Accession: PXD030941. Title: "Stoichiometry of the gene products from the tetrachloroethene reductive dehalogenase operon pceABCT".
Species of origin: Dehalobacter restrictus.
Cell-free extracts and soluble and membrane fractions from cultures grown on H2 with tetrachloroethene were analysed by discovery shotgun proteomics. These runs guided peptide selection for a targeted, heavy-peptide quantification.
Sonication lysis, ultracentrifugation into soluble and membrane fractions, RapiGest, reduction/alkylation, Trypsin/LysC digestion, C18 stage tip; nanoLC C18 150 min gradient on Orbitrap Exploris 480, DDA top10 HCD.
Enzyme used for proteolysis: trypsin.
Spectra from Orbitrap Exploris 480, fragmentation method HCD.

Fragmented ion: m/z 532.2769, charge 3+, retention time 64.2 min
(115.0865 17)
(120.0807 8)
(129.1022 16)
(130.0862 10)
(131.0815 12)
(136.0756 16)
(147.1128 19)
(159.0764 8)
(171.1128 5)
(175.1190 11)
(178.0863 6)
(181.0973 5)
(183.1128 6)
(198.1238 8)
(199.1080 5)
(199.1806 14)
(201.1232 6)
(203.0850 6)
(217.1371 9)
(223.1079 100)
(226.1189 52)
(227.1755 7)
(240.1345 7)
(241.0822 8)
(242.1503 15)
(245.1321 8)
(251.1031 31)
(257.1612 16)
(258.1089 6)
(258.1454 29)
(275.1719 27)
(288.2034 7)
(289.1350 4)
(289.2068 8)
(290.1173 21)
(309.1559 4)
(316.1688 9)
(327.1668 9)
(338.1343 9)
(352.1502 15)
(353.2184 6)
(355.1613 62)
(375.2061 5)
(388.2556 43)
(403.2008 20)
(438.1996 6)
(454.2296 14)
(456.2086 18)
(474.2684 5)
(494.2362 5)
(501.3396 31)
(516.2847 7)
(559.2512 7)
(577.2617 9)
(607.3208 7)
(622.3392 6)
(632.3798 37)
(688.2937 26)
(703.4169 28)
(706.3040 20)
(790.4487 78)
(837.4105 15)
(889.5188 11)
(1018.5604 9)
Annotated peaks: a2 = 223.11, y7 = 790.45, internal PQE = 355.16, internal PQ = 226.12, y3 = 388.26, y5 = 632.38, b2 = 251.10, y4 = 501.34, y2-NH3 = 258.15, y6 = 703.42, y2 = 275.17, b6-H2O = 688.29, internal SAM = 290.12, internal SAMI = 403.20, b6 = 706.30, y1 = 147.11, internal TPQE = 456.21, imm Y = 136.08, y1-H2O = 129.10, y2-H2O = 257.16, b3 = 352.15, internal LQ = 242.15, internal IL-CO = 199.18, internal PQEV = 454.23, internal SA-CO = 131.08, y8 = 889.52, y1-NH3 = 130.09, b5 = 577.26, internal TPQ = 327.17, internal MI-CO = 217.14, y9 = 1018.56, internal AMI = 316.17, internal MI = 245.13, internal PQ-CO = 198.12, internal SA = 159.08, b5-H2O = 559.25, internal IL = 227.18, internal QE = 258.11, y11²⁺ = 622.34, internal AM = 203.09, internal TP-CO = 171.11, internal TP-H2O = 181.10, internal TP = 199.11, internal TPQ-H2O = 309.16
Peptide call: SYTPQEVSAMILQK (confidence 99%)
PTMs: none
Error: +1.0 ppm
Backbone bonds with an ion: 11 of 13
Order not fixed by the main ion series: S1-Y2, P4-Q5